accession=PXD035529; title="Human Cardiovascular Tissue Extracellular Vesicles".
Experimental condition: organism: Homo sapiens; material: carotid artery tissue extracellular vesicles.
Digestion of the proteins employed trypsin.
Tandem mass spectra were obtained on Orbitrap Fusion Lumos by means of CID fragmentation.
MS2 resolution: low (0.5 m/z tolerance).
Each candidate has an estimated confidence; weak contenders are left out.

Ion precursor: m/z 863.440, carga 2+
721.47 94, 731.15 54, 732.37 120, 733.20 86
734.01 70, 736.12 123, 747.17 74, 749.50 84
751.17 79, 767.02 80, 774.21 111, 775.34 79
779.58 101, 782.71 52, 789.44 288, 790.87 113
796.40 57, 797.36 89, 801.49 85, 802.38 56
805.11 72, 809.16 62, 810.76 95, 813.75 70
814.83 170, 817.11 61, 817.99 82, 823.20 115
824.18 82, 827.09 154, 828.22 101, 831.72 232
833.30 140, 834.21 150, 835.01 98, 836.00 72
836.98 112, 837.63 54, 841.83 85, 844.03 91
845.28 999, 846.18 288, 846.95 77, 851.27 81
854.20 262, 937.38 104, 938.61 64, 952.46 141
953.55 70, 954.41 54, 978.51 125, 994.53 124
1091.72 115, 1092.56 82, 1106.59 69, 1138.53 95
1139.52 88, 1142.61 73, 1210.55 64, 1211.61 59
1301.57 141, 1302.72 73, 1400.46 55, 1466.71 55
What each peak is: 732.37 is y6, 789.44 is y7 +G, 952.46 is y8 +Y, 1138.53 is y10 +DA, 1301.57 is y11 +M[Dioxidation], 937.38 is b8, 994.53 is b9 +G, 1210.55 is b11 +SE, 953.55 is y8 iso1, 1211.61 is b11 iso1, 1302.72 is y11 iso1
Peptide candidates:
  IIVVM[Dioxidation]DAYGSELVER (confidence 0.90)
Molecular formula: C75H124N18O26S
Matched intensity: 17%
Cleavages seen: 6 of 14
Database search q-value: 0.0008
From protein: Long-chain-fatty-acid--CoA ligase 1 (ACSL1, P33121)
Location: 223-237
Precursor neutral mass: 1724.865 Da
Order taken from the database: I1-V4, D6-A7, S10-E11, L12-R15